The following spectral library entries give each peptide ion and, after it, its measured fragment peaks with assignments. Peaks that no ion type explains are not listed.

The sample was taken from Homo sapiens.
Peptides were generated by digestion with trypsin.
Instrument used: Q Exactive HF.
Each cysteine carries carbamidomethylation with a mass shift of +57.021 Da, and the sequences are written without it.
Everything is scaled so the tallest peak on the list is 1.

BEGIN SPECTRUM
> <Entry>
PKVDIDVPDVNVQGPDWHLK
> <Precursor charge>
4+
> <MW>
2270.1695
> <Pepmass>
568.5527
pico 725.39 intens. 1.000 <y19(3+)>
pico 852.44 intens. 0.565 <y7>
pico 129.10 intens. 0.517 <y1-H2O>
pico 963.47 intens. 0.335 <y8-NH3>
pico 147.11 intens. 0.307 <y1>
pico 110.07 intens. 0.281 <immonium H>
pico 312.16 intens. 0.233 <int(DVP)>
pico 440.25 intens. 0.228 <b4>
pico 795.41 intens. 0.218 <y6>
pico 583.34 intens. 0.204 <y4>
pico 226.16 intens. 0.167 <b2>
pico 398.21 intens. 0.158 <y6(2+)>
pico 159.09 intens. 0.155 <immonium W>
pico 980.50 intens. 0.136 <y8>
pico 260.20 intens. 0.132 <y2>
pico 130.09 intens. 0.131 <y1-NH3>
pico 422.24 intens. 0.112 <b4-H2O>
pico 397.26 intens. 0.111 <y3>
pico 482.24 intens. 0.108 <y8-NH3(2+)>
END SPECTRUM
How sure: firm